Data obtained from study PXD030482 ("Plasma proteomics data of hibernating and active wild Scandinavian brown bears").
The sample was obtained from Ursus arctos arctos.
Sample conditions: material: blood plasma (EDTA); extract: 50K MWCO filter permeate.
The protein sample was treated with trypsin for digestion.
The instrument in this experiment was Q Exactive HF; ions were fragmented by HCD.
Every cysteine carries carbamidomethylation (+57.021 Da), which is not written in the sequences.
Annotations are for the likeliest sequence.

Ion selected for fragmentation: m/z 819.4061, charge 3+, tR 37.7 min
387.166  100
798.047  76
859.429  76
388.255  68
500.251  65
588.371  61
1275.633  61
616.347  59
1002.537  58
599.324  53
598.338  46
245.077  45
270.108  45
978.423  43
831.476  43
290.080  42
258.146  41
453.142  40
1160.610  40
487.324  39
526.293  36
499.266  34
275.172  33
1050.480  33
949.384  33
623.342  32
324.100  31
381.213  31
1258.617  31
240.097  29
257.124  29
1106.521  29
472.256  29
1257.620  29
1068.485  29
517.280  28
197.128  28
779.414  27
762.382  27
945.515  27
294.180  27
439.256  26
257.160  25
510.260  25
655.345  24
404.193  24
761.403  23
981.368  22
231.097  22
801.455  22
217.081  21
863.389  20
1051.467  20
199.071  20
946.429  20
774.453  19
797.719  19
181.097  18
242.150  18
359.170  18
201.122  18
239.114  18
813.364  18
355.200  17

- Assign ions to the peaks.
  275.17 y2 +QK, 388.26 y3 +L, 487.32 y4 +V, 588.37 y5 +T, 774.45 y6 +W, 831.48 y7 +G, 945.52 y8 +N, 1002.54 y9 +G, 1160.61 y11 +GT, 1275.63 y12 +D, 257.12 b2 +QQ, 404.19 b3 +F, 517.28 b4 +L, 616.35 b5 +V, 779.41 b6 +Y, 1068.49 b8 +CE, 257.16 y2-H2O, 258.15 y2-NH3, 1257.62 y12-H2O, 1258.62 y12-NH3, 239.11 b2-H2O, 240.10 b2-NH3, 387.17 b3-NH3, 499.27 b4-H2O, 500.25 b4-NH3, 598.34 b5-H2O, 599.32 b5-NH3, 761.40 b6-H2O, 762.38 b6-NH3, 1050.48 b8-H2O, 1051.47 b8-NH3, 201.12 TV internal, 242.15 LQ internal, 290.08 CE internal, 324.10 YC internal, 453.14 YCE internal

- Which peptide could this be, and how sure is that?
  QQFLVYCEIDGTGNGWTVLQK
Probability correct: 99%
Next best: n/a

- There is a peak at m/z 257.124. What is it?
  That's b2 at m/z 257.124, in other words the first 2 residues (QQ), charge 1+.

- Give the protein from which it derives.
  Fibrinogen gamma chain (FGG, A0A452RFM3, Ursus americanus), residues 202 to 222 (not unique: other genes encoding it, 1).